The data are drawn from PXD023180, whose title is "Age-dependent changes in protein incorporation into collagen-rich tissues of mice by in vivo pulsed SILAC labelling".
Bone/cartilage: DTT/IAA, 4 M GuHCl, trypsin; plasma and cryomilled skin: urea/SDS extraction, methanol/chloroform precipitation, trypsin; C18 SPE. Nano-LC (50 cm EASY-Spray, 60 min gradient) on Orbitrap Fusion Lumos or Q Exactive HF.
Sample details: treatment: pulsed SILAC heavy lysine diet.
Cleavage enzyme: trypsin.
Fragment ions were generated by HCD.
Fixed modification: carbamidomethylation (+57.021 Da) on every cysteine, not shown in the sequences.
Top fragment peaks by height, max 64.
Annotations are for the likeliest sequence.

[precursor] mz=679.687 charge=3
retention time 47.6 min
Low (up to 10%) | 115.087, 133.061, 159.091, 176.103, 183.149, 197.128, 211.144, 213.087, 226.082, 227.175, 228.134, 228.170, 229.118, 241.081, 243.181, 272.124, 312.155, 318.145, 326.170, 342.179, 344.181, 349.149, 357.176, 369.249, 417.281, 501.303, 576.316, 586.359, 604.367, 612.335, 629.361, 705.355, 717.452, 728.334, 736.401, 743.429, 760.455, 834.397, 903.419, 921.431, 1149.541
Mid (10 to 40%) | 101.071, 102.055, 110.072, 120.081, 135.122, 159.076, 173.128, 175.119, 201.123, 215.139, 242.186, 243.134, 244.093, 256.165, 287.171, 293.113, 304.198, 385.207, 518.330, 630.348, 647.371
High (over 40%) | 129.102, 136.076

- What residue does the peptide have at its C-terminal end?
  Arginine (R).

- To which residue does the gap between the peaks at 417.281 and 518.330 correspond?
  The distance between the peaks is 101.049, which fits the residue mass of threonine (T), 101.048.

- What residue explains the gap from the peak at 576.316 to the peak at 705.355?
  Peak-to-peak difference 129.039; matches glutamate (E), residue mass 129.043.

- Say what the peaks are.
  176.103: y1
304.198: y2
417.281: y3
518.330: y4
647.371: y5
760.455: y6
228.170: b2
576.316: b5
705.355: b6
834.397: b7
921.431: b8
1149.541: b10
159.076: y1-NH3
287.171: y2-NH3
501.303: y4-NH3
629.361: y5-H2O
630.348: y5-NH3
743.429: y6-NH3
211.144: b2-NH3
903.419: b8-H2O
326.170: internal LET-H2O
344.181: internal LET
349.149: internal NAY
357.176: internal LDQ
101.071: imm. Q
102.055: imm. E
136.076: imm. Y

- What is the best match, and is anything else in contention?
  VKNAYEESLDQLETLKR[+0.9840]
Estimated confidence: 0.90
Alternatives: none

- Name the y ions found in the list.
  y1, y2, y3, y4, y5 and y6.

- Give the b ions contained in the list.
  b2, b5, b6, b7, b8 and b10.

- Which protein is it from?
  Myosin-4 (Myh4, Q5SX39), residues 1488 to 1504.

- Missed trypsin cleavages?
  The chain stayed uncut after K2 and K16, which makes 2.